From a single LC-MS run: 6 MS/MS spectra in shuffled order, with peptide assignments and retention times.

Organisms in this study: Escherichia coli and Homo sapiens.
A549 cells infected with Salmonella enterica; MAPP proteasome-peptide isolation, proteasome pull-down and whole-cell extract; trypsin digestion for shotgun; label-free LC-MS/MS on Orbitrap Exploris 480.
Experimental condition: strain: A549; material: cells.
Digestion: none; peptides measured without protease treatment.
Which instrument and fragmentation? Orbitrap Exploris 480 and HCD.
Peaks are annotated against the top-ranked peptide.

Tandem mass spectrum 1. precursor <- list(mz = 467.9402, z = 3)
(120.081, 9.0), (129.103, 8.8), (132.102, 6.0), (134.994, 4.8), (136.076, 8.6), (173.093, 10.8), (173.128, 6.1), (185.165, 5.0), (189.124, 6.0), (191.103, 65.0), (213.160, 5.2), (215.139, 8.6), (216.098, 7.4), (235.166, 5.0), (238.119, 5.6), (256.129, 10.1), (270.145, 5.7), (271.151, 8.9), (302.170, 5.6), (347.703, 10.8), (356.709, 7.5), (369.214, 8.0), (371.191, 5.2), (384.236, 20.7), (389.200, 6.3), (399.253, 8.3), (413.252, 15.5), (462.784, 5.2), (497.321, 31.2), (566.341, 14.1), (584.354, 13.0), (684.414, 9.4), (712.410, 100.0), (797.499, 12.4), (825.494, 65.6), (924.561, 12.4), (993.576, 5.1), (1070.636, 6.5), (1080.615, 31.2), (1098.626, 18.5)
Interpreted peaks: y2 +TA 191.10 | b2 +NR 271.15 | b3 +L 384.24 | b4 +I 497.32 | b5 +S 584.35 | b6 +Q 712.41 | b6 2+ 356.71 | b7 +I 825.49 | b7 2+ 413.25 | b8 +V 924.56 | b8 2+ 462.78 | b10 +SS 1098.63 | y2-H2O 173.09 | b5-H2O 566.34 | b6-H2O 2+ 347.70 | b9-H2O 993.58 | b10-H2O 1080.62 | a6 684.41 | a7 797.50 | a10 1070.64 | int. IV-CO 185.17 | int. IV 213.16 | int. IT 215.14 | int. SQ 216.10 | int. SIT 302.17 | int. SSIT 389.20
Peptide: NRLISQIVSSITA (99%)
Eluted at 76.5 min

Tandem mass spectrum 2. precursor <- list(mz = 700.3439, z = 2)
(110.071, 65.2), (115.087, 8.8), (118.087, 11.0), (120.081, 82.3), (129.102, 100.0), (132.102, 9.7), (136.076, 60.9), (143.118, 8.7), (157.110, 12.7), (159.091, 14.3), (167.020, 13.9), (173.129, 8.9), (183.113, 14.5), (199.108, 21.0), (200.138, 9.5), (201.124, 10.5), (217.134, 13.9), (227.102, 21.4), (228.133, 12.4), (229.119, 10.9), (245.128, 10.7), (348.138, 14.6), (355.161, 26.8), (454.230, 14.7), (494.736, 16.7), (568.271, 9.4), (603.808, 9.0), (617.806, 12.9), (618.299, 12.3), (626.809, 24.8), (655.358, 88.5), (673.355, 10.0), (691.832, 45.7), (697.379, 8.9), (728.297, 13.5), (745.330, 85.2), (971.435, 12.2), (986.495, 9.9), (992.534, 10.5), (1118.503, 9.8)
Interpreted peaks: y5 655.36 | b6 745.33 | b8 2+ +SR 494.74 | b9 2+ +F 568.27 | b10 2+ +V 617.81 | b8-NH3 971.44 | b9-NH3 1118.50 | precursor-NH3 2+ 691.83 | int. LD-CO 201.12 | int. LD 229.12 | Imm-F 120.08
Peptide: RQECLDSRFVF (99%)
Eluted at 56.3 min

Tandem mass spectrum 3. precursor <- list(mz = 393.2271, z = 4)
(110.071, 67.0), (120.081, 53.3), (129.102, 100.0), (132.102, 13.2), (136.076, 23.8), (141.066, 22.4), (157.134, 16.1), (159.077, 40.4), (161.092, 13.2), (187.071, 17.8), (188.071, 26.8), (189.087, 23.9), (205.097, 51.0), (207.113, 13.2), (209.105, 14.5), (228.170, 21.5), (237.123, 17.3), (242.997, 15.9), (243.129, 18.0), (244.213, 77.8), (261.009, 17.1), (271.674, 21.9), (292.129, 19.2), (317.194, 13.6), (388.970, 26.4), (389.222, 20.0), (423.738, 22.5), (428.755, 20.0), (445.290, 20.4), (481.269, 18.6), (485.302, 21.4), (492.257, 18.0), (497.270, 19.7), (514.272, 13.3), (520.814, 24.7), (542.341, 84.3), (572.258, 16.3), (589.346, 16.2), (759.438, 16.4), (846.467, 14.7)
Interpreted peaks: y3 +ARA 317.19 | y4 +K 445.29 | y5 +P 542.34 | y5 2+ 271.67 | y8 2+ +SNL 428.76 | y9 2+ +L 485.30 | y10 2+ +A 520.81 | y11 2+ +H 589.35 | y13 3+ +TY 481.27 | precursor-NH3 4+ 388.97 | Imm-H 110.07 | Imm-Y 136.08 | precursor-NH3 4+ isotope 389.22
Peptide: KTYHALSNLPKARA (99%)
Eluted at 25.8 min

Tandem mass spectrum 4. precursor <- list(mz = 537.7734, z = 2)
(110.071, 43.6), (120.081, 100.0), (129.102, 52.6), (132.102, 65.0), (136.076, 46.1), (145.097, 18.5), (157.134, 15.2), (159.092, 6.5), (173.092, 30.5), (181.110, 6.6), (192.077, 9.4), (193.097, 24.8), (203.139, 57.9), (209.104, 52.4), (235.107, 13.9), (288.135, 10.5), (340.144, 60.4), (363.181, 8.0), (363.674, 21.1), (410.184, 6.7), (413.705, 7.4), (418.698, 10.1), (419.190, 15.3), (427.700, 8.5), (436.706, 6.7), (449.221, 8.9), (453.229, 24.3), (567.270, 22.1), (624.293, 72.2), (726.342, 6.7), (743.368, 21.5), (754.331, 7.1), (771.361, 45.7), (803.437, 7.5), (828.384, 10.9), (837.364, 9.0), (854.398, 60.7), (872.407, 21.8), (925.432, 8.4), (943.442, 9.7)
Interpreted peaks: y1 +L 132.10 | y2 +A 203.14 | b2 +AH 209.10 | b3 +M 340.14 | b4 +I 453.23 | b5 +N 567.27 | b6 +G 624.29 | b7 +F 771.36 | b8 +T 872.41 | b8 2+ 436.71 | b9 +A 943.44 | b7-NH3 754.33 | b8-H2O 854.40 | b8-H2O 2+ 427.70 | b9-H2O 925.43 | a2 181.11 | a7 743.37 | int. TA-CO 145.10 | int. TA 173.09 | Imm-H 110.07 | Imm-F 120.08
Peptide: AHMINGFTAL (99%)
Eluted at 58.4 min

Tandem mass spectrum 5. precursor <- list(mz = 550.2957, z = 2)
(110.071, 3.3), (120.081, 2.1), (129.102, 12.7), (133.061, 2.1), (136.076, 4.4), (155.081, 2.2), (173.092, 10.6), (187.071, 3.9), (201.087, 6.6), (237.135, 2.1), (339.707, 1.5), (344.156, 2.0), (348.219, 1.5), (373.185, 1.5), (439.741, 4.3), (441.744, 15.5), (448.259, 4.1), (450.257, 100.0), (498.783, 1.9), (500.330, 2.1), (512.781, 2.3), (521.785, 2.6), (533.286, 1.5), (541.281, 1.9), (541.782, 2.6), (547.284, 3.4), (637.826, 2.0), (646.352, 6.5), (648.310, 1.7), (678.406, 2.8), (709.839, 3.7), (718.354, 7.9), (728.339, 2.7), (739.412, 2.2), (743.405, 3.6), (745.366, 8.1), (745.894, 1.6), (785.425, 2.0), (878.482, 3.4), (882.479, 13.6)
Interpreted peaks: y5 547.28 | y6 +V 646.35 | y8 2+ +PR 450.26 | b2 +AE 201.09 | b7 739.41 | b8 2+ +R 448.26 | b9 2+ +E 512.78 | y2-H2O 187.07 | y3-NH3 344.16 | y7-NH3 785.43 | y8-NH3 882.48 | y8-NH3 2+ 441.74 | b8-NH3 878.48 | a2 173.09 | precursor-NH3 2+ 541.78
Peptide: AEPRVSVREG (99%)
Eluted at 31.7 min

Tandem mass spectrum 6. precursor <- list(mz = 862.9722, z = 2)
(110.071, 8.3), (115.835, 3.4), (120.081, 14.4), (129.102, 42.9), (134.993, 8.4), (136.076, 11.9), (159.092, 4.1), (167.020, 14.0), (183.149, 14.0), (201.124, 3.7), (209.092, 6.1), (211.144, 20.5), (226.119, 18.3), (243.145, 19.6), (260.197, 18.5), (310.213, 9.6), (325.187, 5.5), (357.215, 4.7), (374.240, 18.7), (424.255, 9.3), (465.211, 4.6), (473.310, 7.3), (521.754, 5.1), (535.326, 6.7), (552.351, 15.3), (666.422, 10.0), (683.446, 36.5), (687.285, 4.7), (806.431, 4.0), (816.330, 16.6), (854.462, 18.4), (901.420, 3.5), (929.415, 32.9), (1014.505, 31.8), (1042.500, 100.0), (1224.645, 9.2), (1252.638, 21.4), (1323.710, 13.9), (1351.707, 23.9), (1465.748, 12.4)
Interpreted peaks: y2 +KL 260.20 | y3 +N 374.24 | y4 +V 473.31 | y6 +PL 683.45 | b6 687.29 | b7 +E 816.33 | b8 +L 929.42 | b8 2+ 465.21 | b9 +I 1042.50 | b9 2+ 521.75 | b11 +PL 1252.64 | b12 +V 1351.71 | b13 +N 1465.75 | y3-NH3 357.22 | y6-NH3 666.42 | a8 901.42 | a9 1014.51 | a11 1224.65 | a12 1323.71 | precursor-NH3 2+ 854.46 | int. IP-CO 183.15 | int. IP 211.14 | int. NK 243.15 | int. PLV 310.21 | int. PLVN 424.26 | int. PLVNK 552.35
Peptide: [Acetyl]-GNRGMEELIPLVNKL (99%)
Eluted at 87.8 min